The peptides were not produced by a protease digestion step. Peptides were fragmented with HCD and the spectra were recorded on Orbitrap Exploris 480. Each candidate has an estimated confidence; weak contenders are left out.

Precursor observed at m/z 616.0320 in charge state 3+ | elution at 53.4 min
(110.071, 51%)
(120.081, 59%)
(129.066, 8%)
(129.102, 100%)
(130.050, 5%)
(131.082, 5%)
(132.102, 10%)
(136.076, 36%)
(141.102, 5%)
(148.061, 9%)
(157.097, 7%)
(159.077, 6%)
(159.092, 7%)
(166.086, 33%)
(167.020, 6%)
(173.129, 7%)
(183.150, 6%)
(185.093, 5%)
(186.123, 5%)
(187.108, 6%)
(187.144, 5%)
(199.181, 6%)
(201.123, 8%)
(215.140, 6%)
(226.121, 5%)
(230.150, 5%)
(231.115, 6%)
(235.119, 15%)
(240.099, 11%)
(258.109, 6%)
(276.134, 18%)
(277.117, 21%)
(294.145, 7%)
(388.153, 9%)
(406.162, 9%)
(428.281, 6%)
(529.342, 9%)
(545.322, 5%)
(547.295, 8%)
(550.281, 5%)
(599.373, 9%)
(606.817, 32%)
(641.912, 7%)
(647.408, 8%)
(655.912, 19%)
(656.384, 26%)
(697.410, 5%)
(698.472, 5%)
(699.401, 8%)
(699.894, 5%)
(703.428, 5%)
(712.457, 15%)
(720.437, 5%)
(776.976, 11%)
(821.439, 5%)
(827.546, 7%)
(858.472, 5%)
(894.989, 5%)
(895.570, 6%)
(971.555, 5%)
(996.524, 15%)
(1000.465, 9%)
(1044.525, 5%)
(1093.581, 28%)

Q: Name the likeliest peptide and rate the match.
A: KTSVIKGIKNQLIEQF
Est. probability: 99%
Runners-up: n/a

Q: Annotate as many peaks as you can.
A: {"120.08": "imm F", "166.09": "y1", "277.12": "y2-17", "655.91": "b12(2+)", "276.13": "y2-18", "712.46": "b13(2+)", "776.98": "b14(2+)", "406.16": "y3-17", "599.37": "b11(2+)", "529.34": "b5", "647.41": "b12-17(2+)", "159.09": "b3(2+)", "294.15": "y2", "827.55": "b8", "230.15": "b2"}

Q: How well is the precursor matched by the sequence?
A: +1.0 ppm, based on a calculated m/z of 616.0314.

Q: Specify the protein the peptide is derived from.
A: Malignant T-cell-amplified sequence 1 (MCTS1, Q9ULC4, Homo sapiens), residues 18 to 33.